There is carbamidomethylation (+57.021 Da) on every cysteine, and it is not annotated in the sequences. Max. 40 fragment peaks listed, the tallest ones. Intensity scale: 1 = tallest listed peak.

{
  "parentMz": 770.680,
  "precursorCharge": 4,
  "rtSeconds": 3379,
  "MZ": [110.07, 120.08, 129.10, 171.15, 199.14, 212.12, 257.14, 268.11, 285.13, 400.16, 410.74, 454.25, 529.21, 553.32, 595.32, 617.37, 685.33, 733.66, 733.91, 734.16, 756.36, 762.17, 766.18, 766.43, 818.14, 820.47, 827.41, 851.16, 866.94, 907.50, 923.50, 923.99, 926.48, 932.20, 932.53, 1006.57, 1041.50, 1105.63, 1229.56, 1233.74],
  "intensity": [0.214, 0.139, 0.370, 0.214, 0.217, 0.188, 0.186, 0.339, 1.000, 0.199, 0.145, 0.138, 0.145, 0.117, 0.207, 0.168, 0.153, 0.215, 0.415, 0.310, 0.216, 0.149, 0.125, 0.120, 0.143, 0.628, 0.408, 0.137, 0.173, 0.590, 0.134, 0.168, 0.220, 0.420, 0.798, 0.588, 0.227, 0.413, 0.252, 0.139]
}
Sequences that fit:
* FHDEVGKFRFLNELIKVVSPKYLGSR with an M+1 precursor | 90%
Modifications: none
Formula: C144H224N38O37
Monoisotopic mass: 3077.6815 Da
Explained intensity: 72%
Organism: Homo sapiens
Assignments:
y5: 595.32
y7: 820.47
y7^2: 410.74
y8: 907.50
y8^2: 454.25
y9: 1006.57
y10: 1105.63
y10^2: 553.32
y11: 1233.74
y11^2: 617.37
y24^3: 932.20
y25^4: 733.66
b2: 285.13
b3: 400.16
b4: 529.21
b14^2: 866.94
a2: 257.14
prec-NH3^4: 766.18
int. VV-CO: 171.15
int. VV: 199.14
Imm-H: 110.07
Imm-F: 120.08
y25^4 isotope: 733.91
y25^4 2nd isotope: 734.16
prec-NH3^4 isotope: 766.43
y24^3 isotope: 932.53

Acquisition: Taxon: Homo sapiens. Digestion protease: trypsin. Fragmentation was done with HCD.